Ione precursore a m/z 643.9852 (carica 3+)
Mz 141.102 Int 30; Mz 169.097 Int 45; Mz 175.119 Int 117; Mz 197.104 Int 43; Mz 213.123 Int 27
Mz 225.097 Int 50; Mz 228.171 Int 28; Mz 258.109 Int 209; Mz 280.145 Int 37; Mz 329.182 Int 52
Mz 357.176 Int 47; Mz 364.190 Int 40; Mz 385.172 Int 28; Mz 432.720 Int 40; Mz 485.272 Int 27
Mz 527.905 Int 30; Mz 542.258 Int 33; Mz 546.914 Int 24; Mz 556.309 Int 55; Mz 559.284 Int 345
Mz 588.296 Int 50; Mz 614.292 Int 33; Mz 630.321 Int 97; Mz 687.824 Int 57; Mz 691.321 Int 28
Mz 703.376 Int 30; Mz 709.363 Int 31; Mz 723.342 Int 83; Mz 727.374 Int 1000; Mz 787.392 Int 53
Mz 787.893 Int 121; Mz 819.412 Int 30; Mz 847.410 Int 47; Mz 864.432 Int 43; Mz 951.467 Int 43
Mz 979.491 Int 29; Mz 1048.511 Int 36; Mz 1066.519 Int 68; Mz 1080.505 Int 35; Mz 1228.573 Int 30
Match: AGEVKAFFESHPAPSAER (0.99)
Modified residues: none
Elemental formula: C86H128N24O27
Theoretical neutral mass: 1928.9381 Da
Mass error: -2.2 ppm
Matched intensity: 90%
Bond coverage: 12 of 17
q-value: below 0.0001
Protein: Puromycin-sensitive aminopeptidase (Npepps, Q11011)
Position in protein: 866-883
Precursor neutral mass: 1928.934 Da
Residues the ladder does not order: A1-E3, P14-E17
Fragment assignments: 727.374 y7 | 559.284 y5 | 258.109 b3 | 175.119 y1 | 630.321 y6 | 723.342 y13++ | 1066.519 b10 | 687.824 y12++ | 556.309 b6 | 787.392 y14++ | 329.182 a4 | 225.097 int. SH | 847.410 y8-NH3 | 357.176 b4 | 169.097 int. PA | 951.467 y9 | 864.432 y8 | 197.104 int. SH-CO | 432.720 y8++ | 364.190 y7++ | 280.145 y5++ | 1048.511 b10-H2O | 1080.505 y10 | 542.258 y5-NH3 | 614.292 y11++ | 709.363 y7-H2O | 141.102 int. PA-CO | 703.376 b7 | 979.491 b9 | 228.171 int. VK | 385.172 int. PSAE | 485.272 b5

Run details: The study identifies MHC class II peptides from Francisella tularensis presented by mouse bone marrow-derived dendritic cells infected with the LVS strain or its dsbA deletion mutant, with lipopolysaccharide-stimulated uninfected cells as controls. It also compares the proteomes of in vitro cultured LVS and LVS dsbA mutant bacteria by label-free quantitation. Which protease was used? None; the peptides were measured undigested. Instrument for these spectra: Q Exactive.